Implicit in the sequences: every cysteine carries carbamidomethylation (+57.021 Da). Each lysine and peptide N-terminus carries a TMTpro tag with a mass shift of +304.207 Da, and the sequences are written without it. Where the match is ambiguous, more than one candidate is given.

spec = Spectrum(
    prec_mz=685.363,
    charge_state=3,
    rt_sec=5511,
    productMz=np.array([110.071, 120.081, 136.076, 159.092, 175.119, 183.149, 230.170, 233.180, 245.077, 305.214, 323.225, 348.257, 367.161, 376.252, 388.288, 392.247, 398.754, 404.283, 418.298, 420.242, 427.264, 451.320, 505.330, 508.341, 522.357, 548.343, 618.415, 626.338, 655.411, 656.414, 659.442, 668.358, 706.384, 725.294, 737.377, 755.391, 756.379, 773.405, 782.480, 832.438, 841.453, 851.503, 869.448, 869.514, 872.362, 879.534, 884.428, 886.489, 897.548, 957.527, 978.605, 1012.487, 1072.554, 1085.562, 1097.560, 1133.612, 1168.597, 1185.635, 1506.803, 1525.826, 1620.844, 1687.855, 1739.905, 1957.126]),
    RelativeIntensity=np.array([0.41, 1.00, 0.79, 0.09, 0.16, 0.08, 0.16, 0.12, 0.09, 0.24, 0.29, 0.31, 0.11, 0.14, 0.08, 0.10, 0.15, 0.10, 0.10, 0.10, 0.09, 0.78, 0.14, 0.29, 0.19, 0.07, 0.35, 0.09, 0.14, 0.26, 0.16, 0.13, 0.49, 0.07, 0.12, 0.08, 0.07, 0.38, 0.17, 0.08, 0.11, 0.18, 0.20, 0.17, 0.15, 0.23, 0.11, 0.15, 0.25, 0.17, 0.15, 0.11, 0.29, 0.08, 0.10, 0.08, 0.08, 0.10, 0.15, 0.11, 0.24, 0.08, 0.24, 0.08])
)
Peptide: AWSGYLDAIFNHSIR
Confidence: high
Formula: C89[13C]7H141N23[15N]2O25 | Calculated mass: 2053.0706 Da | Explained intensity: 44% | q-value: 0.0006 | From protein: Solute carrier family 7 (Cationic amino acid transporter, y+ system), member 4 (Slc7a4, F7FP86) | Location: 136-150 | Organism: Rattus norvegicus | Neutral mass: 2053.067 Da | Order taken from the database: W2-G4, N11-I14
Peak identities:
mz,ion
120.081,immonium F
136.076,immonium Y
706.384,b4
110.071,immonium H
773.405,y6
348.257,a1
1072.554,y9
305.214,cleaved tag
869.448,b5
957.527,y8
175.119,y1
886.489,y7
376.252,b1
841.453,a5
1185.635,y10
1097.560,b7
159.092,immonium W
626.338,y5
755.391,y6-H2O
1168.597,b8
756.379,y6-NH3

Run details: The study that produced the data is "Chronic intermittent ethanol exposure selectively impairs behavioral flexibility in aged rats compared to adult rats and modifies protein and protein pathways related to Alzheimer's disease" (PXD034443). The sample material stems from Rattus norvegicus. Sample details: material: hippocampus; time: aged (70 weeks old at start); tmt mix: ethanol gavage and water gavage rats; fraction: 21. Digestion of the proteins employed trypsin. Mass spectrometer used: Q Exactive HF.